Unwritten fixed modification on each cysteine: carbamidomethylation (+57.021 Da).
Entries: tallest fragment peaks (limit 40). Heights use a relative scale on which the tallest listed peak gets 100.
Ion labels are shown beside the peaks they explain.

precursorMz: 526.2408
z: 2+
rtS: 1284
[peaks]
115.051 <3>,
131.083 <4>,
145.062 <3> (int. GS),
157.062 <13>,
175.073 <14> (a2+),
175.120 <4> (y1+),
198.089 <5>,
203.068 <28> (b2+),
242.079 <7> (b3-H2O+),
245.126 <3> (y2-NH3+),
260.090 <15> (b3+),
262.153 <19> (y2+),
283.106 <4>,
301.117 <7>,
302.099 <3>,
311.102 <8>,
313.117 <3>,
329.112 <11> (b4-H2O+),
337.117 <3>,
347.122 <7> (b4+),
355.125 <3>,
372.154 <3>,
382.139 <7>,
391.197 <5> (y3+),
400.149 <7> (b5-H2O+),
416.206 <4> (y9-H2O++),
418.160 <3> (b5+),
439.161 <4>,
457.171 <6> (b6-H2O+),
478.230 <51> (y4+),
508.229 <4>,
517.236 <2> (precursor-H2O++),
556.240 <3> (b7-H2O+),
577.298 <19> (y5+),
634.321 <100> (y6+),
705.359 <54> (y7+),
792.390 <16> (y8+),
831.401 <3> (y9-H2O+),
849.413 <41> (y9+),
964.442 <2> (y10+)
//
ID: SDGSAGVSESR
Posterior probability: 99%
Next best: nothing close
Modified residues: none | Elemental formula: C39H66N14O20 | Mass error: +8.8 ppm | Bonds covered: 10 of 10 | Protein: Transcription factor SOX-5 (SOX5, P35711) | Position in protein: 531-541 | Taxon: Homo sapiens | Neutral mass: 1050.467 Da

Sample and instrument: Sample from Homo sapiens. Which fragmentation method? HCD.